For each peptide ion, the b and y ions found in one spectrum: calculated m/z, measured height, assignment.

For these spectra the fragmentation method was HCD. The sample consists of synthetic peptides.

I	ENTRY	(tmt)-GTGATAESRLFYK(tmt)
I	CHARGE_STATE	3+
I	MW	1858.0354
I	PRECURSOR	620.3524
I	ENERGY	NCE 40
ProductMz rel_int label
287.192 1899 b1
376.276 10000 y1
388.239 1200 b2
445.261 1801 b3
516.298 4099 b4
521.816 9399 y6++
530.783 2200 b9++
539.339 8198 y2
586.337 400 y7++
587.325 400 b10++
617.346 5601 b5
621.856 700 y8++
660.859 1100 b11++
672.380 700 y9++
686.407 7100 y3
688.383 6099 b6
707.898 300 y10++
736.409 1200 y11++
742.391 1100 b12++
786.933 1200 y12++
799.492 4700 y4
817.425 6802 b7
904.457 1300 b8
1242.704 600 y8
//

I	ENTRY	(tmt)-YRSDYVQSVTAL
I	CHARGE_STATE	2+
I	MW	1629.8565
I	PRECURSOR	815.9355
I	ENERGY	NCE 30
ProductMz rel_int label
132.102 800 y1
203.139 1600 y2
304.187 800 y3
507.266 600 b6++
571.296 4199 b7++
614.812 7500 b8++
664.346 6899 b9++
714.870 10000 b10++
750.388 7300 b11++
751.394 2000 b4
1013.525 1100 b6
1141.584 1200 b7
1228.616 1200 b8
1327.684 1100 b9
//

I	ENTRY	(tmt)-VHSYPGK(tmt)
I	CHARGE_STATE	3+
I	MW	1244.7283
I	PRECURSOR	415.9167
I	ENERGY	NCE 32
ProductMz rel_int label
233.652 3101 b2++
265.679 6802 y3++
277.168 3701 b3++
329.239 1500 b1
358.700 300 b4++
376.276 2000 y1
433.297 5698 y2
466.298 2800 b2
530.350 10000 y3
553.330 3799 b3
693.413 300 y4
716.393 900 b4
//

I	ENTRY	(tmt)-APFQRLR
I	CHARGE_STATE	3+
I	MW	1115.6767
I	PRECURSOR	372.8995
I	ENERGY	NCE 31
ProductMz rel_int label
175.119 3250 y1
288.203 1250 y2
301.207 10000 b1
398.260 750 b2
408.746 3501 y6++
415.248 2000 b5++
545.328 1750 b3
673.387 250 b4
816.484 250 y6
//

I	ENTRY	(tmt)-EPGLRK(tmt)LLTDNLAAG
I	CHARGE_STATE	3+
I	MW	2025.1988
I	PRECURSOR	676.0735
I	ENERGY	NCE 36
ProductMz rel_int label
147.076 4375 y2
218.114 1250 y3
359.213 5934 b1
391.740 625 b5++
513.287 312 b3
626.911 312 b7++
683.453 312 b8++
733.977 312 b9++
791.490 4375 b10++
834.504 2500 y14++
848.512 10000 b11++
905.054 2813 b12++
940.572 1875 b13++
//

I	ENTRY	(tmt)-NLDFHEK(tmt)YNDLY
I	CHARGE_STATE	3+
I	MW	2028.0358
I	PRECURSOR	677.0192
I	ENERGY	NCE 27
ProductMz rel_int label
428.729 1538 b5++
493.251 2307 b6++
572.324 10000 b3
655.833 769 y8++
671.880 3845 b7++
719.393 3076 b4
729.367 5383 y9++
753.411 1538 b8++
867.946 2307 b10++
924.488 769 b11++
1044.556 1538 y6
1173.599 1538 y7
//

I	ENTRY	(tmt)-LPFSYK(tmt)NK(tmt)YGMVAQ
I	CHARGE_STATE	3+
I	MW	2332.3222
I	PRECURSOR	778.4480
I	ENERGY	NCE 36
ProductMz rel_int label
147.076 1899 y1
218.114 900 y2
343.254 10000 b1
440.307 300 b2
587.375 300 b3
597.868 600 b6++
654.889 200 b7++
674.407 400 b4
748.937 200 y9++
830.468 300 y10++
833.518 400 b8++
837.471 700 b5
873.984 1000 y11++
915.050 400 b9++
943.561 600 b10++
947.518 300 y12++
996.045 6099 y13++
1009.081 700 b11++
1025.565 400 y7
1058.615 400 b12++
1139.608 500 y8
//

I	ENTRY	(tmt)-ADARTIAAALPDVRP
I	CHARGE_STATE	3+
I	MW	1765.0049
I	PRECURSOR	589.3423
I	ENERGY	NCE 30
ProductMz rel_int label
116.071 100 y1
322.190 200 b4++
371.240 7300 y3
416.234 1899 b2
500.293 100 b8++
535.811 400 b9++
583.320 400 y5
592.353 1500 b10++
675.896 1899 y13++
698.393 10000 b12++
747.927 100 b13++
//